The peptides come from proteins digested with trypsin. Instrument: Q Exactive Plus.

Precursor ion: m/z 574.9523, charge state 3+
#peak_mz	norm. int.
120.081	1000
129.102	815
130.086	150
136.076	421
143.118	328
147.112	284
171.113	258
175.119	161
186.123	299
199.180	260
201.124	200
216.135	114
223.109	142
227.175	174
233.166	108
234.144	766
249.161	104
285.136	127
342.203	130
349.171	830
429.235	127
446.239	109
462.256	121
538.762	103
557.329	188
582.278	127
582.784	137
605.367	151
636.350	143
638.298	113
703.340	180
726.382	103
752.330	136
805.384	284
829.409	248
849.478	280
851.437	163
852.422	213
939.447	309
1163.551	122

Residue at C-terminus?
Arginine (R)

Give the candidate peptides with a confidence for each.
LGFLESHSSEFNVTR
Assignment confidence: confident, 99%

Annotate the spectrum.
y1 175.12, y5 636.35, y7 852.42, y8 939.45, y9^2 538.76, y10 1163.55, y10^2 582.28, y12^2 703.34, y14^2 805.38, b2 171.11, a2 143.12, immonium F 120.08, y10^2 iso1 582.78

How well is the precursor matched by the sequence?
Using the theoretical m/z of 574.9530, one obtains an error of -1.3 ppm.

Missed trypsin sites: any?
It has none.

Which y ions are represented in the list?
y1, y5, y7, y8, y9, y10, y12 and y14.

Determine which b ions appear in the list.
b2.